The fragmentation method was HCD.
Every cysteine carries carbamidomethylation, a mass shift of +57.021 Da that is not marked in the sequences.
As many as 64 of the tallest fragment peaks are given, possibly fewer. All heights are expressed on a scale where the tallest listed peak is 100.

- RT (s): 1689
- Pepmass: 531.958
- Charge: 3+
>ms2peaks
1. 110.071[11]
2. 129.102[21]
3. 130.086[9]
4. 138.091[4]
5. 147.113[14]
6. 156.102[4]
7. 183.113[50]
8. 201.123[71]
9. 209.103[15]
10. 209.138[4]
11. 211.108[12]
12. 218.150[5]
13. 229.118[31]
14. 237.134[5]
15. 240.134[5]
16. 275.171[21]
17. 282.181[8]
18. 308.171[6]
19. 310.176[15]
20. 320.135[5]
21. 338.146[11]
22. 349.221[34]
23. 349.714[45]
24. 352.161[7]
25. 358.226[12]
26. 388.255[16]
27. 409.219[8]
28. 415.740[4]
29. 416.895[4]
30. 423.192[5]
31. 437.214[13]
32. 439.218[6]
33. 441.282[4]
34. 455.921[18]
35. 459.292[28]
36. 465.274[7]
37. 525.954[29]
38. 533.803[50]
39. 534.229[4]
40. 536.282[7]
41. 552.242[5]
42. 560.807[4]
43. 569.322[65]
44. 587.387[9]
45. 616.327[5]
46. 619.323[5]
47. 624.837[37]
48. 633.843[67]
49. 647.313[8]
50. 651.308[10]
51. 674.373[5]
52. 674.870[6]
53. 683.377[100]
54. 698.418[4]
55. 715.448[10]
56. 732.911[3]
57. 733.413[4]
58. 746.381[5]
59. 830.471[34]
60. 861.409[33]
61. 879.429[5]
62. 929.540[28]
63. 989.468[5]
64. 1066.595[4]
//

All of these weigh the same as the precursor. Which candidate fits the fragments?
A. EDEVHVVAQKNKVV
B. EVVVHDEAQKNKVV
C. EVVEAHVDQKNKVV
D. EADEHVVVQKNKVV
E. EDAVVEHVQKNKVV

Answer: C
The matched b and y ions number 6 for A, 9 for B, 15 for C, 6 for D and 6 for E.

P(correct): 99%
Annotation:
| m/z | ion |
|---|---|
| 459.29 | y4 |
| 587.39 | y5 |
| 715.45 | y6 |
| 358.23 | y6(2+) |
| 830.47 | y7 |
| 415.74 | y7(2+) |
| 929.54 | y8 |
| 465.27 | y8(2+) |
| 1066.60 | y9 |
| 533.80 | y9(2+) |
| 569.32 | y10(2+) |
| 633.84 | y11(2+) |
| 683.38 | y12(2+) |
| 455.92 | y12(3+) |
| 732.91 | y13(2+) |
| 229.12 | b2 |
| 441.28 | y4-H2O |
| 698.42 | y6-NH3 |
| 349.71 | y6-NH3(2+) |
| 560.81 | y10-NH3(2+) |
| 624.84 | y11-H2O(2+) |
| 674.37 | y12-H2O(2+) |
| 674.87 | y12-NH3(2+) |
| 211.11 | b2-H2O |
| 310.18 | b3-H2O |
| 439.22 | b4-H2O |
| 647.31 | b6-H2O |
| 746.38 | b7-H2O |
| 861.41 | b8-H2O |
| 989.47 | b9-H2O |
| 201.12 | a2 |
| 525.95 | p-H2O(3+) |
| 209.10 | internal-AH |
| 209.14 | internal-HV-CO |
| 237.13 | internal-HV |
| 308.17 | internal-AHV |
| 320.14 | internal-EAH-H2O |
| 338.15 | internal-EAH |
| 352.16 | internal-HVD |
| 437.21 | internal-VEAH |
| 110.07 | immonium H |
| 733.41 | y13(2+) iso1 |